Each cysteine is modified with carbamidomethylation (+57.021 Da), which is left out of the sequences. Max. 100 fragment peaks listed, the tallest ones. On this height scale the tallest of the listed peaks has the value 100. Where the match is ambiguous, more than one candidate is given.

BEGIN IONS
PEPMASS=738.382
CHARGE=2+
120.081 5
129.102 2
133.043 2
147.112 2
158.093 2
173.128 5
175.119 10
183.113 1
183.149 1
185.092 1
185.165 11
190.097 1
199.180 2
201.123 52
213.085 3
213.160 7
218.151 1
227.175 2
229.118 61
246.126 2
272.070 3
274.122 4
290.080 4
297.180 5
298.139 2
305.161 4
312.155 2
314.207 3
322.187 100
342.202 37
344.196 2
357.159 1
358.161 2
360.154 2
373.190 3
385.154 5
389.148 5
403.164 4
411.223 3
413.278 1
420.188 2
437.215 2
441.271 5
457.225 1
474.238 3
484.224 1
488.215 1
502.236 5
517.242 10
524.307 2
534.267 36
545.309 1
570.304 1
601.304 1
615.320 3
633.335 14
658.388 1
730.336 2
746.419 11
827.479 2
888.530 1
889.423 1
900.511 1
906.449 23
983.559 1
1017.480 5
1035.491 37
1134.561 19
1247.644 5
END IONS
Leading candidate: DILVECLVPDFR (prob. 99%)
Mods: only the fixed ones
Molecular formula: C66H106N16O20S
Theoretical neutral mass: 1474.7490 Da
Explained intensity: 91%
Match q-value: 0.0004
Measured neutral mass: 1474.749 Da
Assignments: {"y1+": 175.119, "y2+": 322.187, "y3+": 437.215, "y4+": 534.267, "y5+": 633.335, "y6+": 746.419, "y7+": 906.449, "y8+": 1035.491, "y9+": 1134.561, "y10+": 1247.644, "b2+": 229.118, "b3+": 342.202, "b4+": 441.271, "y1-NH3+": 158.093, "y2-NH3+": 305.161, "y3-NH3+": 420.188, "y4-NH3+": 517.242, "y5-H2O+": 615.320, "y7-NH3+": 889.423, "y8-H2O+": 1017.480, "a2+": 201.123, "a3+": 314.207, "a4+": 413.278, "internal-PD-CO": 185.092, "internal-LV-CO": 185.165, "internal-IL-CO": 199.180, "internal-PD": 213.085, "internal-LV": 213.160, "internal-IL": 227.175, "internal-CL-CO": 246.126, "internal-EC-H2O": 272.070, "internal-CL": 274.122, "internal-EC": 290.080, "internal-VPD": 312.155, "internal-PDF": 360.154, "internal-CLV": 373.190, "internal-ECL-H2O": 385.154, "internal-VEC": 389.148, "internal-ECL": 403.164, "internal-LVEC": 502.236, "imm(F)": 120.081, "imm(C(cam))": 133.043}

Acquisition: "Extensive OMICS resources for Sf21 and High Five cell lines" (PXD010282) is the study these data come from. Organisms in this study: Spodoptera frugiperda and Trichoplusia ni. Experimental condition: strain: Sf21; material: cells; extract: tryptic peptides, high pH reversed-phase prefractionated; method: MaxQuant Andromeda peak list, HCD FTMS. Digestion enzyme: trypsin. Fragment peaks have been charge-reduced to 1+ wherever their charge could be determined.